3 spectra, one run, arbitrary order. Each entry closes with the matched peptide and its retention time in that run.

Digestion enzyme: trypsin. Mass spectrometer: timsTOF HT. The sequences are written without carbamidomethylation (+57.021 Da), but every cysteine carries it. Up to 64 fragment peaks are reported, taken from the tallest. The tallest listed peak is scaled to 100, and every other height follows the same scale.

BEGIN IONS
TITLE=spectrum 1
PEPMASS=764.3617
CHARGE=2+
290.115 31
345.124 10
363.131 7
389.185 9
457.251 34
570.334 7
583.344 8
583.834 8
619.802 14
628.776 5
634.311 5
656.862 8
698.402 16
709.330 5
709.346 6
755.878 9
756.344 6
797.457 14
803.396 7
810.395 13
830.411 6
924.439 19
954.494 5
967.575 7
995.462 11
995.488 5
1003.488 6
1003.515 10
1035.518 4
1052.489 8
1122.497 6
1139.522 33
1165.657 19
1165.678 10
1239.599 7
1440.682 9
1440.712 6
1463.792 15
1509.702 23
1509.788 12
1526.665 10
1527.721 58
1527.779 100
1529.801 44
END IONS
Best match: SW[+15.9949]VSGANTFCVQR, 90%
Marked peaks: 709.35 [y5] | 810.40 [y6] | 924.44 [y7] | 995.46 [y8] | 1052.49 [y9] | 1139.52 [y10] | 619.80 [y11^2] | 1440.68 [y12] | 290.12 [b2] | 389.19 [b3] | 1122.50 [y10-17]
Eluted at 56.2 min

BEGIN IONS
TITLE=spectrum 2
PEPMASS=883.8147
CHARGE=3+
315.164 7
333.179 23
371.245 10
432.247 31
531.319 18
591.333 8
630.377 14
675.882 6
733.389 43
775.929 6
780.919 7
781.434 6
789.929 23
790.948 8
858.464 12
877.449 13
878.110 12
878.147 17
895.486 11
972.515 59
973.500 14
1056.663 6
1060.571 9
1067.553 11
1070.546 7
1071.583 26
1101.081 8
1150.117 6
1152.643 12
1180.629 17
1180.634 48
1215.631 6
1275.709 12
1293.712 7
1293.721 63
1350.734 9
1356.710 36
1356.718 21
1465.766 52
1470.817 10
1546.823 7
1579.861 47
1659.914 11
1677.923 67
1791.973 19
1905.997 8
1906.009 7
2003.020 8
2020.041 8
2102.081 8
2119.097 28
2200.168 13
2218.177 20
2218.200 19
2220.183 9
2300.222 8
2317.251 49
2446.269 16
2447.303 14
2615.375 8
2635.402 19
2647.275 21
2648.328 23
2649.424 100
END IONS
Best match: TIRPAIQDN[+0.9840]GLIGDLVNNNVVVEGK, 95%
Marked peaks: 333.18 [y3] | 432.25 [y4] | 531.32 [y5] | 630.38 [y6] | 858.46 [y8] | 972.52 [y9] | 1071.58 [y10] | 1356.71 [y13] | 371.25 [b3] | 895.49 [b8] | 1067.55 [b10] | 1180.63 [b11] | 1293.71 [b12] | 1350.73 [b13] | 675.88 [b13^2] | 1465.77 [b14] | 733.39 [b14^2] | 789.93 [b15^2] | 1677.92 [b16] | 1791.97 [b17] | 1906.00 [b18] | 2020.04 [b19] | 2119.10 [b20] | 2218.18 [b21] | 2317.25 [b22] | 2446.27 [b23] | 315.16 [y3-18] | 1275.71 [b12-18] | 780.92 [b15-18^2] | 1659.91 [b16-18] | 2003.02 [b19-17] | 2102.08 [b20-17] | 2200.17 [b21-18] | 1101.08 [b21-17^2] | 2300.22 [b22-17] | 1150.12 [b22-18^2] | 1152.64 [a11] | 878.15 [prec-17^3] | 2649.42 [prec]
Eluted at 82.4 min

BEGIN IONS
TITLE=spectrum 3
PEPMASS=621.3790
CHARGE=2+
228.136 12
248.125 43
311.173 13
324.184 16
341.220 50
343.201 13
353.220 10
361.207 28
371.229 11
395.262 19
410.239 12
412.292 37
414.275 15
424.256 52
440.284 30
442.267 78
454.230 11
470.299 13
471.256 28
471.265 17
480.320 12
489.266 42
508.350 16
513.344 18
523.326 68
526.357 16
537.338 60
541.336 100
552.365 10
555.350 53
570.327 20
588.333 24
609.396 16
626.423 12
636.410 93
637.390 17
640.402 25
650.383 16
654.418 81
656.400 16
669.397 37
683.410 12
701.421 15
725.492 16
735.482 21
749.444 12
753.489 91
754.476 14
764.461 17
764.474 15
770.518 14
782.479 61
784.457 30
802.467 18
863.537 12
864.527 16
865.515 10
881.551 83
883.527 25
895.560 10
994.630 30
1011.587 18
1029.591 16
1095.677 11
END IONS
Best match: LVAGVTIVQLTQ, 99%
Marked peaks: 248.13 [y2] | 361.21 [y3] | 489.27 [y4] | 588.33 [y5] | 701.42 [y6] | 802.47 [y7] | 1029.59 [y10] | 341.22 [b4] | 440.28 [b5] | 541.34 [b6] | 654.42 [b7] | 753.49 [b8] | 881.55 [b9] | 994.63 [b10] | 1095.68 [b11] | 343.20 [y3-18] | 471.26 [y4-18] | 570.33 [y5-18] | 683.41 [y6-18] | 784.46 [y7-18] | 883.53 [y8-18] | 1011.59 [y10-18] | 523.33 [b6-18] | 636.41 [b7-18] | 735.48 [b8-18] | 863.54 [b9-18] | 864.53 [b9-17] | 412.29 [a5] | 626.42 [a7] | 725.49 [a8] | 228.14 [VQ internal] | 371.23 [GVTI internal] | 442.27 [TIVQ internal]
Eluted at 80.4 min